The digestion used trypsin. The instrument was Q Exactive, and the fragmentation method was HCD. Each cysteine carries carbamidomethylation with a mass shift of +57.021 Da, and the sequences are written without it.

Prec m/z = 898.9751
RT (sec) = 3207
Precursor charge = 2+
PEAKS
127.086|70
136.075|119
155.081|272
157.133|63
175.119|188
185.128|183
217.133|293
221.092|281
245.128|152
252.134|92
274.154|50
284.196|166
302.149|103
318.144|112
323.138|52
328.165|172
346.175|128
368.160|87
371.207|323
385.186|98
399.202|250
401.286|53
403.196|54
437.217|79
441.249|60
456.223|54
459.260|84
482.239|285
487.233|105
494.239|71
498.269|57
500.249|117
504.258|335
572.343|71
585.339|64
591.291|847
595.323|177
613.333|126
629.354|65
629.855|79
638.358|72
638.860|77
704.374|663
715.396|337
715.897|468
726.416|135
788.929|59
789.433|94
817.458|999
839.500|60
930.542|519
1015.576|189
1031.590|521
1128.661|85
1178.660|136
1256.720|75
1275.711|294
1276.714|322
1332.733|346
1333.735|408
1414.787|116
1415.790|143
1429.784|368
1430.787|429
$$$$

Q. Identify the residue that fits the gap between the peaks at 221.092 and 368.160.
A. A residue mass of 147.068, that of phenylalanine (F), matches the observed gap of 147.068.

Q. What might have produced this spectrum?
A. YGFPGPFTILISPTMR (99%)

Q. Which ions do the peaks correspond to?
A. 127.086 -> internal PG-28, 136.075 -> imm(Y), 155.081 -> internal PG, 175.119 -> y_1, 217.133 -> internal FP-28, 221.092 -> b_2, 245.128 -> internal FP, 252.134 -> internal PGP, 302.149 -> internal GFP, 328.165 -> internal PFT-18, 346.175 -> internal PFT, 368.160 -> b_3, 399.202 -> internal FPGP, 403.196 -> internal GPFT, 459.260 -> internal PFTI, 487.233 -> y_4-17, 500.249 -> internal PGPFT, 504.258 -> y_4, 572.343 -> internal PFTIL, 591.291 -> y_5, 613.333 -> internal PGPFTI, 629.354 -> y_11-18(2+), 629.855 -> y_11-18(2+) isotope, 638.358 -> y_11(2+), 638.860 -> y_11(2+) isotope, 704.374 -> y_6, 715.396 -> y_13(2+), 715.897 -> y_13(2+) isotope, 788.929 -> y_14(2+), 789.433 -> y_14(2+) isotope, 817.458 -> y_7, 930.542 -> y_8, 1031.590 -> y_9, 1178.660 -> y_10, 1275.711 -> y_11, 1276.714 -> y_11 isotope, 1332.733 -> y_12, 1333.735 -> y_12 isotope, 1429.784 -> y_13, 1430.787 -> y_13 isotope
Probably mixed in: ALVVGTGAIGLELSDILR/2 at m/z 899.03, with 185.128 -> b_2, 284.196 -> b_3, 401.286 -> y_3, 839.500 -> b_10, 1015.576 -> y_9, 1128.661 -> y_10, 1256.720 -> y_12, 1414.787 -> y_14